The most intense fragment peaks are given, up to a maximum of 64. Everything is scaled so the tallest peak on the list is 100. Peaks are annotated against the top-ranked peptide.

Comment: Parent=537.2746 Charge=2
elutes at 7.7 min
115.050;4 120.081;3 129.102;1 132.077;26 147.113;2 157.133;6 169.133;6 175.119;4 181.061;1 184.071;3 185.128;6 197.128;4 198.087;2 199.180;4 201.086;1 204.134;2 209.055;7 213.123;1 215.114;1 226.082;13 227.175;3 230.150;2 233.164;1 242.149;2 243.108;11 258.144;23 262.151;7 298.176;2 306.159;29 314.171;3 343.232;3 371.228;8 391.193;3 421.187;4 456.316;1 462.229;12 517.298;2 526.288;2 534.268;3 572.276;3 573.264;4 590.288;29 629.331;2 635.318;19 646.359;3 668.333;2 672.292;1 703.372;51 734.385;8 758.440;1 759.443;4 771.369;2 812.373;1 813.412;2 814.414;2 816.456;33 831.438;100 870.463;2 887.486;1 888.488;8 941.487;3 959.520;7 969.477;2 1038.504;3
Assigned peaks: y(1)+ = 175.12, a(2)+ = 215.11, b(2)-NH3+ = 226.08, b(2)+ = 243.11, internal PVT = 298.18, y(2)+ = 306.16, y(3)+ = 421.19, internal PVTLD = 526.29, y(4)+ = 534.27, y(5)+ = 635.32, y(6)+ = 734.39, y(7)-NH3+ = 814.41, y(7)+ = 831.44, y(8)-H2O+ = 941.49
Possible identities:
1. NQPVTLDMR (prob. 0.99)
PTMs: none
Theoretical neutral mass: 1072.5335 Da
Precursor mass error: +1.0 ppm
Intensity explained: 39%
Precursor neutral mass: 1072.535 Da
Likely also present: LAELQEQLK [z=2] - y(1)+ = 147.11, b(2)+ = 185.13, b(3)+ = 314.17, y(4)+ = 517.30, y(6)+ = 758.44, y(7)+ = 887.49

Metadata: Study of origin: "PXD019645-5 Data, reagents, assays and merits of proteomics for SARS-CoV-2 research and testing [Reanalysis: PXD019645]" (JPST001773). The digestion used trypsin. Spectra were acquired on Orbitrap Fusion Lumos.